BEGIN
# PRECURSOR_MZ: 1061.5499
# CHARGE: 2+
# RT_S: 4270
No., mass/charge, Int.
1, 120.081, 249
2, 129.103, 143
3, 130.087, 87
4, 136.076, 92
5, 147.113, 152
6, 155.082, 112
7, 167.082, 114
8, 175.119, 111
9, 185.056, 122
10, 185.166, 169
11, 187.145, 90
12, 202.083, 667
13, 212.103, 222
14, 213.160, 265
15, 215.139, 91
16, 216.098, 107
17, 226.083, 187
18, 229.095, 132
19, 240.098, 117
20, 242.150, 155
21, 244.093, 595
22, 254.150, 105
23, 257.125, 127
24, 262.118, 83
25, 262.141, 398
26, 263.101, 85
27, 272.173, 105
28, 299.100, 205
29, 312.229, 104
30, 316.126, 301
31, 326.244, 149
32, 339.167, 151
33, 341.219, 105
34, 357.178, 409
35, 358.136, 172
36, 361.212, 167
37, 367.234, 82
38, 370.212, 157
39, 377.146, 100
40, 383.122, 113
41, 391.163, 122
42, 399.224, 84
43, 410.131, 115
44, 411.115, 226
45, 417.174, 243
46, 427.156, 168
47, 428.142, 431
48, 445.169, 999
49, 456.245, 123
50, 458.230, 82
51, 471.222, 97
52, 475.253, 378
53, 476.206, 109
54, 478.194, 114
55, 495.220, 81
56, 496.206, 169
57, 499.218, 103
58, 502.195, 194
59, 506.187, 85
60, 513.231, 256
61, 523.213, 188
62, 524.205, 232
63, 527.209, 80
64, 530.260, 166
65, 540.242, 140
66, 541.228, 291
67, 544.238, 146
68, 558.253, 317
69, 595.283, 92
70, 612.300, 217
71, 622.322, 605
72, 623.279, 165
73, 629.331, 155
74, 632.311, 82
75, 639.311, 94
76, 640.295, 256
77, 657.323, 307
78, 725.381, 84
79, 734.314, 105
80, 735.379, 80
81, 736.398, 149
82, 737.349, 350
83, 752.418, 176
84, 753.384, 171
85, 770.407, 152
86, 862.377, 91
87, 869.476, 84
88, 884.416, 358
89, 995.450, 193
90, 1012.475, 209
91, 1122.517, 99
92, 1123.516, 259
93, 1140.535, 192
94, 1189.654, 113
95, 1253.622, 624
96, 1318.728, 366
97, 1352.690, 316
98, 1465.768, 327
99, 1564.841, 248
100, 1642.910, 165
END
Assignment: SNNEIVLVLQQFDFNVDK (prob. 99%)
Mods: none
Molecular formula: C95H148N24O31
Calculated mass: 2121.0742 Da
Precursor mass error: +5.2 ppm
Intensity explained: 73%
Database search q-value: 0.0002
From protein: SPATS2-like protein (SPATS2L, Q9NUQ6)
Order not shown by the fragments: S1-N2
Identified fragments: 445.169 b4, 202.083 b2, 1253.622 y10, 622.322 y5, 244.093 internal NE, 428.142 b4-17, 357.178 internal NEI, 262.141 y2, 475.253 y4, 884.416 y7, 737.349 y6, 1465.768 y12, 558.253 b5, 1352.690 y11, 657.323 b6, 316.126 b3, 541.228 b5-17, 213.160 internal IV, 1123.516 y9-17, 640.295 b6-17, 120.081 Imm-F, 1564.841 y13, 417.174 a4, 1012.475 y8, 299.100 b3-17, 995.450 y8-17, 1140.535 y9, 226.083 internal NE-18, 358.136 internal NNE, 753.384 b7-17, 185.166 internal IV-28, 427.156 b4-18, 361.212 y3, 530.260 a5, 370.212 internal LQQ, 242.150 internal LQ, 629.331 a6, 770.407 b7, 147.113 y1, 339.167 internal NEI-18, 326.244 internal IVL, 129.103 y1-18, 540.242 b5-18, 229.095 internal NN, 257.125 internal QQ, 456.245 internal NEIV, 185.056 b2-17, 391.163 internal QFD, 216.098 internal NE-28, 341.219 internal VLQ, 312.229 internal VLV, 377.146 internal DFN, 1122.517 y9-18, 471.222 internal NNEI, 639.311 b6-18, 130.087 y1-17, 263.101 internal FD, 869.476 b8, 262.118 internal FN, 458.230 y4-17

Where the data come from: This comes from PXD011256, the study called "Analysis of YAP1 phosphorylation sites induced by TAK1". Sampled organism(s): Homo sapiens. The study maps YAP residues phosphorylated by the kinase TAK1. Flag-tagged YAP was immunoprecipitated from HEK293T cells co-transfected with HA-tagged wild-type TAK1 or a kinase-dead TAK1 mutant, and its phosphorylation sites were compared by LC-MS/MS. Conditions of this sample: strain: HEK293T; material: cells; genotype: Flag-YAP with HA-TAK1 overexpression; extract: anti-Flag immunoprecipitate (YAP). Enzyme: trypsin. Data were collected with HCD fragmentation on LTQ Orbitrap Elite.